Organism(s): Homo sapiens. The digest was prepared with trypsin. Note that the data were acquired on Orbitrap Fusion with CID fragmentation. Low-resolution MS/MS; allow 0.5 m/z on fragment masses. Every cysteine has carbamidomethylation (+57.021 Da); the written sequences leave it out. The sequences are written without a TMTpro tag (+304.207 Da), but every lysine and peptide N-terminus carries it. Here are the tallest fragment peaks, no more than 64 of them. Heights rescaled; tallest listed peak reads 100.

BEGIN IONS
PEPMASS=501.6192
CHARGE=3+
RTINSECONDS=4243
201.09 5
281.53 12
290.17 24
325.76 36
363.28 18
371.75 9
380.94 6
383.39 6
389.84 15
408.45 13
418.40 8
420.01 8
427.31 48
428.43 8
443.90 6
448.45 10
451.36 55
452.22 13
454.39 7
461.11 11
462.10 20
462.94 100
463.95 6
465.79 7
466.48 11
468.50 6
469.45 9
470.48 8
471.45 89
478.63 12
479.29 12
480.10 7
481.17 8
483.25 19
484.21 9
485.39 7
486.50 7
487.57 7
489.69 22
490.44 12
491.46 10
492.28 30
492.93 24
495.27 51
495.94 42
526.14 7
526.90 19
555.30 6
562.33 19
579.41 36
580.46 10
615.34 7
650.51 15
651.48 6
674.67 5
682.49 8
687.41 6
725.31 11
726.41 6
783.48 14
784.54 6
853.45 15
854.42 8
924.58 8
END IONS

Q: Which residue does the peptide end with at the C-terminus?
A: K (lysine).

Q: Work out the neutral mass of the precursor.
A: The neutral mass is 1501.836 Da, from (m/z − 1.00728) × 3.

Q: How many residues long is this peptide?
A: It contains 7 residues.

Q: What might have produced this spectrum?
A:
- QEYQAQK, probability 0.99

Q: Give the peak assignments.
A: {"451.36": "y(1)", "579.41": "y(2)", "650.51": "y(3)", "325.76": "y(3)^2", "389.84": "y(4)^2", "471.45": "y(5)^2", "562.33": "b(2)", "725.31": "b(3)", "853.45": "b(4)", "427.31": "b(4)^2", "462.94": "b(5)^2", "418.40": "b(4)-H2O^2", "526.90": "b(6)^2 or y(6)-H2O^2", "495.94": "precursor-H2O^3", "452.22": "y(1) iso1", "580.46": "y(2) iso1", "651.48": "y(3) iso1", "726.41": "b(3) iso1", "854.42": "b(4) iso1"}

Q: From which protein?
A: Small ribosomal subunit protein mS27 (MRPS27, Q92552), residues 402 to 408.

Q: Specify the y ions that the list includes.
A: y1, y2, y3, y4 and y5.